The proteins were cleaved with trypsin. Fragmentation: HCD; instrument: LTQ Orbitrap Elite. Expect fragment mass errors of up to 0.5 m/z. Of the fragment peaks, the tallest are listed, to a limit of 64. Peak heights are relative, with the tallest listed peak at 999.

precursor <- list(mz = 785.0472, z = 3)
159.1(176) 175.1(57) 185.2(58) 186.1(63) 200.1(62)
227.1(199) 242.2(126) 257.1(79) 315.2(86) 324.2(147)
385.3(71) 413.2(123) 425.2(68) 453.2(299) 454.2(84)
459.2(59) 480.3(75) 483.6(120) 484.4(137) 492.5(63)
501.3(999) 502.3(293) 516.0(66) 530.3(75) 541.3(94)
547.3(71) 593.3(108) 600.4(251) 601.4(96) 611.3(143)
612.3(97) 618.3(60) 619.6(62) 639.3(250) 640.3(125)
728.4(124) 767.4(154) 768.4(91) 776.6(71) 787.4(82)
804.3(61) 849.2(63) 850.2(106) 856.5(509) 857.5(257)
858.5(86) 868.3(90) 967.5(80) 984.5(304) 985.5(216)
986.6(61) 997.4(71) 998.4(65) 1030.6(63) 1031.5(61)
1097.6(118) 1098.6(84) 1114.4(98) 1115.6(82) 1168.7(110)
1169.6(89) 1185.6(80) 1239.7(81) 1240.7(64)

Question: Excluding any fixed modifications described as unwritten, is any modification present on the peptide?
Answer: Yes, it has cyclisation to pyroglutamate on the N-terminus and oxidation on M8.

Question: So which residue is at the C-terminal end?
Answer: R (arginine).

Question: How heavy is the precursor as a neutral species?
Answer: A neutral mass of 2352.120 Da follows from (m/z − 1.00728) × 3.

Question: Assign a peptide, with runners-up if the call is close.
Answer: (-17.03)-QDPEWQTM(+15.99)VAALQAGQVPTQR
ID confidence: 99%

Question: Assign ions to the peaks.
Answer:
159.1 → Imm-W
175.1 → y1
227.1 → b2
324.2 → b3
425.2 → a4
453.2 → b4
454.2 → b4+i
501.3 → y4
502.3 → y4+i
593.3 → b10^2
600.4 → y5
601.4 → y5+i
611.3 → y12-H2O^2 or a5
639.3 → b5
640.3 → b5+i
728.4 → y6
767.4 → b6
849.2 → y16-H2O^2
856.5 → y8
857.5 → y8+i
868.3 → b7
967.5 → y9-NH3
984.5 → y9
985.5 → y9+i
997.4 → b8-H2O
1097.6 → y10
1098.6 → y10+i
1114.4 → b9
1115.6 → b9+i
1168.7 → y11
1169.6 → y11+i
1185.6 → b10
1239.7 → y12
1240.7 → y12+i

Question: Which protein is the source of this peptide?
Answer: Endoglucanase F (celCCF, P37698, Ruminiclostridium cellulolyticum), residues 615 to 635.

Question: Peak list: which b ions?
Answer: b2, b3, b4, b5, b6, b7, b9 and b10.

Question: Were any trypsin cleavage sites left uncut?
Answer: No missed cleavages.